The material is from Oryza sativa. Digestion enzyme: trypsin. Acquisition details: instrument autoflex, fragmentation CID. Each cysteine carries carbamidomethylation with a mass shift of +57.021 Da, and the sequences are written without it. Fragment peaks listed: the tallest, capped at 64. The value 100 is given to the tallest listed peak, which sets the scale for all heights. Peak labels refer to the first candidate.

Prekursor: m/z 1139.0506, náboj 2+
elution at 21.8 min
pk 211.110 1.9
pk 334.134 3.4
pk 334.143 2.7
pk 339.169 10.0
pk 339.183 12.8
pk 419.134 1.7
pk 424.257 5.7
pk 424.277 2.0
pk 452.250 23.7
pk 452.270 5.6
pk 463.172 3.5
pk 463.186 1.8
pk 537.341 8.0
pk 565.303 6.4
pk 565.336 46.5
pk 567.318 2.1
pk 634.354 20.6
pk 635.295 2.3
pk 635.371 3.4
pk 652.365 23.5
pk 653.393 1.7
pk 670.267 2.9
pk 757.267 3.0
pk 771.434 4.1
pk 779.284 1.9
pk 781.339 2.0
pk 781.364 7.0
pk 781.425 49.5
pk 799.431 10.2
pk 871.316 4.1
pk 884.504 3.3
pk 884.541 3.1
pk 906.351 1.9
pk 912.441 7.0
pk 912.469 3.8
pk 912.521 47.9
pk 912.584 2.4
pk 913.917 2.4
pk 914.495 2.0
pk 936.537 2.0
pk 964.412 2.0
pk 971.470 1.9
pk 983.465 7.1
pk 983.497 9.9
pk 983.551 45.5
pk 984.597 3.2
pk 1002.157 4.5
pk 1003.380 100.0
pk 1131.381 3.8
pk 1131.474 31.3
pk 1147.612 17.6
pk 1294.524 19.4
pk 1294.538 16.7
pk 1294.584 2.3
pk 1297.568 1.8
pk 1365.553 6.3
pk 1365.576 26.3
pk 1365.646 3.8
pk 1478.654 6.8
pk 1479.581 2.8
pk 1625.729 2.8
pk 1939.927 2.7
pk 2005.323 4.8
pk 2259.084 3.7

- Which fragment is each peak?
  * 334.13 = y4
* 463.17 = y5
* 1003.38 = y10
* 1131.47 = y11
* 1294.54 = y12
* 1365.58 = y13
* 1478.65 = y14
* 1625.73 = y15
* 211.11 = b2
* 339.17 = b3
* 452.25 = b4
* 565.34 = b5
* 652.37 = b6
* 799.43 = b7
* 912.52 = b8
* 983.55 = b9
* 634.35 = b6-H2O
* 781.43 = b7-H2O
* 424.26 = a4
* 537.34 = a5

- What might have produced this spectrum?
  [Gln->pyro-Glu]-QVQLISFIAYKPPGCEESGGN, probability 99%

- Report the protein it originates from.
  Ribulose bisphosphate carboxylase small subunit, chloroplastic 1 (RBCS, Q0INY7), residues 155 to 175 (not unique: other genes encoding it, 2).